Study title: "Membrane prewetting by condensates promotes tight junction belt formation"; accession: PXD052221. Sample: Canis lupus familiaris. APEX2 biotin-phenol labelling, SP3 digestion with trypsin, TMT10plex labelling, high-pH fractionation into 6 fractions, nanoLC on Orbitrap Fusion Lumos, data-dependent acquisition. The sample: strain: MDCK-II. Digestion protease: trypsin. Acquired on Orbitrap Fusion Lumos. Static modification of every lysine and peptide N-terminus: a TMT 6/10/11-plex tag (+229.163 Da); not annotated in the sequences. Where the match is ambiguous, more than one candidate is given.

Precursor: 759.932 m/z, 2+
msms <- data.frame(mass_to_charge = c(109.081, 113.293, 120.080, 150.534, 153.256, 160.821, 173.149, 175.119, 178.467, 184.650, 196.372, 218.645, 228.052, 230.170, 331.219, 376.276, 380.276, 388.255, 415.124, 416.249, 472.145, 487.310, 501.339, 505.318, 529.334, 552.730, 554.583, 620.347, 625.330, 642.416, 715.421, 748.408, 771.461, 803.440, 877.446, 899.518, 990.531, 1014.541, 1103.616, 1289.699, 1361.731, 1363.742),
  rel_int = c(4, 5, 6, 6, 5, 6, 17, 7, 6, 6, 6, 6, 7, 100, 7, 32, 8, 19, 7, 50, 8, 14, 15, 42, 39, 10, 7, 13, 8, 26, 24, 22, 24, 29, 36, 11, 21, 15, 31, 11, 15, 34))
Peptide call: WLIEQDEK
Reliability: very strong
PTMs: only the fixed ones | Calculated mass: 1517.8495 Da | Share of listed intensity explained: 67% | Cleavages seen: 7 of 7 | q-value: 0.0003 | From protein: Pumilio homolog 3 (PUM3, A0A8C0MZS3) | Protein positions: 560-567 | Organism: Canis lupus | Neutral mass: 1517.849 Da
Explained peaks: cleaved tag at 230.170; b1 at 416.249; y2 at 505.318; b2 at 529.334; y5 at 877.446; y1 at 376.276; y7 at 1103.616; b3 at 642.416; b4 at 771.461; y4 at 748.408; y6 at 990.531; a1 at 388.255; b6 at 1014.541; a2 at 501.339; y2-H2O at 487.310; y3 at 620.347; b5 at 899.518